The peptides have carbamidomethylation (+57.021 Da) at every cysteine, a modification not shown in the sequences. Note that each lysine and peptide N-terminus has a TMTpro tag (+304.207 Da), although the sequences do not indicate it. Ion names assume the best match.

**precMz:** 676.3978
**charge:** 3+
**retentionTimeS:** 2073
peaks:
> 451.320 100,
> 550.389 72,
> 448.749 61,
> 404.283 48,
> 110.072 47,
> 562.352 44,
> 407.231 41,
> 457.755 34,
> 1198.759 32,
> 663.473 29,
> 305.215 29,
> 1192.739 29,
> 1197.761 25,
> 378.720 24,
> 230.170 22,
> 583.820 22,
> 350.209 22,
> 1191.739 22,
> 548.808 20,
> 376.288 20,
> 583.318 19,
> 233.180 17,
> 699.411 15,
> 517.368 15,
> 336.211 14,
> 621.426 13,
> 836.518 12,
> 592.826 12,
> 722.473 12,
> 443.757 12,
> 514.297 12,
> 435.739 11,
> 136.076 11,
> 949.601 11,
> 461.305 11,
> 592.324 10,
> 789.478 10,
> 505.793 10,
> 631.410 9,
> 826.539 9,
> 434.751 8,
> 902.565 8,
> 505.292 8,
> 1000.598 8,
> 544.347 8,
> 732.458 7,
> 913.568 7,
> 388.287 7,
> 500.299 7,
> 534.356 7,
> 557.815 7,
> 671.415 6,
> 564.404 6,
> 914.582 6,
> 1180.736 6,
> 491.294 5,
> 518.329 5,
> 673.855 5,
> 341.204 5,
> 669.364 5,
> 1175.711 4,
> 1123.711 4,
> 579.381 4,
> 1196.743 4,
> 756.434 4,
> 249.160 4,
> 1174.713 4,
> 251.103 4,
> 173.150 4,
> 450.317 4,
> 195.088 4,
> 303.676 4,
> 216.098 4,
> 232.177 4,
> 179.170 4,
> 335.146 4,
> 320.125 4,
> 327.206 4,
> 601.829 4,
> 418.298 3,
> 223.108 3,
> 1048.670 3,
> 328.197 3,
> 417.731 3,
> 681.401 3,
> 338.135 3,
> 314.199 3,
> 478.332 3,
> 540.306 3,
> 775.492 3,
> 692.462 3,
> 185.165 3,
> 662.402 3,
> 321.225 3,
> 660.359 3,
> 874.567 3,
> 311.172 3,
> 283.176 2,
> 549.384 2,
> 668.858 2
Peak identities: y1 +K at 451.320, y2 +V at 550.389, y3 +I at 663.473, y4 +Y at 826.539, y5 +S at 913.568, y6 +S at 1000.598, b1 +V at 404.283, b2 +G at 461.305, b3 +T at 562.352, b4 +H at 699.411, b4 2+ at 350.209, b5 +G at 756.434, b5 2+ at 378.720, b6 2+ +G at 407.231, b7 2+ +T at 457.755, b8 2+ +L at 514.297, b9 2+ +S at 557.815, b3-H2O at 544.347, b4-H2O at 681.401, b4-H2O 2+ at 341.204, b7-H2O 2+ at 448.749, b8-H2O 2+ at 505.292, b9-H2O 2+ at 548.808, b10-H2O 2+ at 592.324, b11-H2O 2+ at 673.855, a1 at 376.288, a3 at 534.356, a4 at 671.415, int(HG) at 195.088, int(GGT) at 216.098, int(SY-CO) at 223.108, int(SY) at 251.103, int(SSY-H2O) at 320.125, int(SSY) at 338.135, immonium H at 110.072, immonium Y at 136.076, tag ion at 305.215, b8-H2O 2+ iso1 at 505.793, b10-H2O 2+ iso1 at 592.826
Rank 1: VGTHGGTLSSYIVK, 0.99
Mods: only the fixed ones; Elemental formula: C79[13C]14H153N19[15N]4O26; Calculated monoisotopic mass: 2026.1708 Da; Precursor mass error: +0.4 ppm; Intensity explained: 62%; Bond coverage: 13 of 13; Protein match: WD repeat-containing protein 70 (WDR70, Q9NW82); Species: Homo sapiens; Observed mass: 2026.172 Da; Residues whose order the peaks leave open: none

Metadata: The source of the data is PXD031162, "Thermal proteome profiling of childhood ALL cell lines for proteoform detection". The analysed material came from Homo sapiens. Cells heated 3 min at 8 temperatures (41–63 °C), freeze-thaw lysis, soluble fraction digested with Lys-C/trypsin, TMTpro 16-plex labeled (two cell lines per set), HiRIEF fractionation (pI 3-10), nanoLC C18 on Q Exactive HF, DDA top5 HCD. Recorded for this sample: material: cells; health: childhood B cell precursor acute lymphoblastic leukemia; extract: soluble protein after heat treatment; fraction: 56. For digestion, trypsin was used. These are HCD spectra acquired on Q Exactive HF.